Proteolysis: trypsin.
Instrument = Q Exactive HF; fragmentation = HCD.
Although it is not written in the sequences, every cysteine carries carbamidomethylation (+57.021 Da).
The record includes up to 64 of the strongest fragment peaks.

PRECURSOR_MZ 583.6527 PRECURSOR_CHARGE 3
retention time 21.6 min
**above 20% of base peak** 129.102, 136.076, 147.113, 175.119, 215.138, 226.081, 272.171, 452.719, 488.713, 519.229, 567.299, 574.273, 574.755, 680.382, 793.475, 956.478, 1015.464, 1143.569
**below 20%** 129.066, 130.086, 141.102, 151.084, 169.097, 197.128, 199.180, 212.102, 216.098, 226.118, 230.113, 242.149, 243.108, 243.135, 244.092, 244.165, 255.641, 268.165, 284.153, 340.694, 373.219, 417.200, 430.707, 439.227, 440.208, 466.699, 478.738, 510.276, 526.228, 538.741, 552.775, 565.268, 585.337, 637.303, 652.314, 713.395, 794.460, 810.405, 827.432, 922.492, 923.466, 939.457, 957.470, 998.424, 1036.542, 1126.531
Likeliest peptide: KNQTLQNEILGHTPR [very high]
Neutral mass: 1747.936 Da | Stretches of unproven order: K1-L5
Peaks accounted for:
y1: 175.119
b2-NH3: 226.118
y4++: 255.641
y2: 272.171
y5++: 284.153
y6++: 340.694
y3: 373.219
b8++: 478.738
y4: 510.276
y5: 567.299
b5: 585.337
y6: 680.382
b6: 713.395
y7: 793.475
b7-NH3: 810.405
b7: 827.432
b8-NH3: 939.457
b8: 956.478
y9: 1036.542